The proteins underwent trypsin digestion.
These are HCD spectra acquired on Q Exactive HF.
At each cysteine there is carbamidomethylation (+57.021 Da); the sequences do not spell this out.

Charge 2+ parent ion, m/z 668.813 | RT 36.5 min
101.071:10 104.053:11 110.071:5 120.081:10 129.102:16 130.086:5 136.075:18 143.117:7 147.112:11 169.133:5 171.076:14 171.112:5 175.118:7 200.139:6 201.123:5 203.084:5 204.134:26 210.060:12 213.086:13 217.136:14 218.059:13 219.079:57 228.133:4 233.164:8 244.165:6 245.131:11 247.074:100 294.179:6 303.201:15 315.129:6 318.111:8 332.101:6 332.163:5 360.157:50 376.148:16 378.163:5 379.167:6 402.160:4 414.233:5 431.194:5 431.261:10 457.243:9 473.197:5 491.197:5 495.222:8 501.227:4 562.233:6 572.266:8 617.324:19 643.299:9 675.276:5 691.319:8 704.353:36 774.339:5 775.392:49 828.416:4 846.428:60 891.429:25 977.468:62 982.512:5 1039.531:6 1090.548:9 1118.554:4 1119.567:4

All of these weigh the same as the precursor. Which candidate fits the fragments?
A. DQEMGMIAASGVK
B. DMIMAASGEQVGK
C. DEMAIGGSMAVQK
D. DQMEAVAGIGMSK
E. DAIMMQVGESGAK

B. Number of matched b and y ions: 2 for A, 14 for B, 1 for C, 1 for D and 4 for E.

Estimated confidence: 0.99
Annotation:
b2 247.074
y10 977.468
y9 846.428
a2 219.079
b3 360.157
y8 775.392
y7 704.353
y2 204.134
y6 617.324
y1-18 129.102
y3 303.201
internal MI-28 217.136
imm M 104.053
y1 147.112
internal MI 245.131
y4 431.261
imm Q 101.071
y11 1090.548
internal GEQ 315.129
b5 562.233
internal QV-28 200.139
internal MA 203.084
y4-17 414.233
b4 491.197
a3 332.163
y1-17 130.086
y9-18 828.416
internal QV 228.133
internal SGEQ 402.160